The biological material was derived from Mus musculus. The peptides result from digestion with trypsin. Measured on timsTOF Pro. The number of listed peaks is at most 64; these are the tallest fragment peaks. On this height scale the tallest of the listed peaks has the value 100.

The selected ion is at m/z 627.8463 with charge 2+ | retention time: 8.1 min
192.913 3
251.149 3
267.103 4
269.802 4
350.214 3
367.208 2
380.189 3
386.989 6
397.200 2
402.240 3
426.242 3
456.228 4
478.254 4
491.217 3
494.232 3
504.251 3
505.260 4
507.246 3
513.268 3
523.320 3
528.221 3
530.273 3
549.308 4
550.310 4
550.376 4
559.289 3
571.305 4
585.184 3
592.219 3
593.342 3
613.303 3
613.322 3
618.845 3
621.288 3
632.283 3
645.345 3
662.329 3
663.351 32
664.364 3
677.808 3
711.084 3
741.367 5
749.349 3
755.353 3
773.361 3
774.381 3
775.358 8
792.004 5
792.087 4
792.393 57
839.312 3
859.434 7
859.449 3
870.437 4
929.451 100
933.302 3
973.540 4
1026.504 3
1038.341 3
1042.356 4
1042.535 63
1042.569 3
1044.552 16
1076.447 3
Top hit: IVIHENFINR
Match probability: 0.99
Theoretical neutral mass: 1253.6881 Da; Mass error: -8.0 ppm; Bonds covered: 7 of 9; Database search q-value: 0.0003; Protein: Serine protease 46 (Prss46, Q5M8S2); Protein positions: 117-126; Organism: Mus musculus; Neutral mass: 1253.678 Da
Peak labels: 402.240: y3 +INR | 549.308: y4 +F | 663.351: y5 +N | 792.393: y6 +E | 929.451: y7 +H | 1042.535: y8 +I | 571.305: y9++ +V | 774.381: y6-H2O | 775.358: y6-NH3 | 456.228: y7-H2O++ | 618.845: prec-H2O++ | 251.149: internal-IH | 350.214: internal-VIH | 380.189: internal-IHE | 494.232: internal-IHEN